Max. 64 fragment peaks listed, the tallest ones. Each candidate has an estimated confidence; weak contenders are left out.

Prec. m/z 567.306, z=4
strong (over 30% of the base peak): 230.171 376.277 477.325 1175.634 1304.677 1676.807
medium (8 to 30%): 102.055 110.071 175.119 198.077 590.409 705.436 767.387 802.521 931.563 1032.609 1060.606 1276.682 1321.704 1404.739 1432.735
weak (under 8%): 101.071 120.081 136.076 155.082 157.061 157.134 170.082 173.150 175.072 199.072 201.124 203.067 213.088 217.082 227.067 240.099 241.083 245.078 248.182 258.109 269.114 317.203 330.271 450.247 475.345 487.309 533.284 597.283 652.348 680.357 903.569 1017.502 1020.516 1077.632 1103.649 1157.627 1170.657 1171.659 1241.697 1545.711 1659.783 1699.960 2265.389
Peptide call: [+229.1629]-SQK[+229.1629]EEDEQEDLTK[+229.1629]
Reliability: confident, 99%
Formula: C87[13C]12H163N20[15N]3O36 | Theoretical neutral mass: 2265.1945 Da | Bond coverage: 11 of 12 | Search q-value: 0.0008 | Protein: SWI/SNF complex subunit SMARCC1 (SMARCC1, Q92922) | Residues: 357-369 | Organism: Homo sapiens | Neutral mass: 2265.195 Da | Order not fixed by the main ion series: Q2-K3
Fragment matches:
m/z 376.277: y1
m/z 477.325: y2
m/z 590.409: y3
m/z 705.436: y4
m/z 317.203: b1
m/z 802.521: b3
m/z 931.563: b4
m/z 1060.606: b5
m/z 1175.634: b6
m/z 1304.677: b7
m/z 1432.735: b8
m/z 1676.807: b10
m/z 1157.627: b6-H2O
m/z 1659.783: b10-NH3
m/z 903.569: a4
m/z 1032.609: a5
m/z 1276.682: a7
m/z 1404.739: a8
m/z 217.082: internal-ED-CO
m/z 227.067: internal-ED-H2O
m/z 240.099: internal-EQ-H2O
m/z 245.078: internal-ED
m/z 258.109: internal-EQ
m/z 487.309: internal-K[+229.1629]E
m/z 101.071: Q immonium
m/z 102.055: E immonium
m/z 230.171: cleaved tag

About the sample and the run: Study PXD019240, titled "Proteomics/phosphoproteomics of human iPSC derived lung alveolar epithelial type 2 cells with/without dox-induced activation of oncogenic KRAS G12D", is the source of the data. organism=Homo sapiens. Recorded for this sample: strain: iPSC line with NKX2-1 GFP and SFTPC tdTomato reporters; material: iPSC-derived alveolar epithelial type 2 cells; genotype: doxycycline-inducible KRAS G12D in AAVS1; extract: whole proteome; tmt mix: doxycycline vs vehicle. The peptides come from proteins digested with trypsin. Data acquired on Q Exactive HF-X. These are deconvoluted peaks, so an ion of higher charge, the precursor included, can appear at its 1+ m/z.